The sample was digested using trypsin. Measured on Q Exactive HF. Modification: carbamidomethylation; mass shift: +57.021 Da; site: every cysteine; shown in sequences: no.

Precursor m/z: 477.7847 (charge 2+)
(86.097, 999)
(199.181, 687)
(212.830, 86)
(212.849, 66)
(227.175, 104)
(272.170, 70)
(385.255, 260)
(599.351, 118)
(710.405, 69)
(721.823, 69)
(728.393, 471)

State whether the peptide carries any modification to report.
Modifications to report: none.

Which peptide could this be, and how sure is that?
1. IIEVDLPR (confidence 99%)

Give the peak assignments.
272.170 → y2+
385.255 → y3+
599.351 → y5+
728.393 → y6+
227.175 → b2+
199.181 → a2+
86.097 → imm L/I

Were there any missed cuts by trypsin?
Count: 0.

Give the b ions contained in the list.
b2.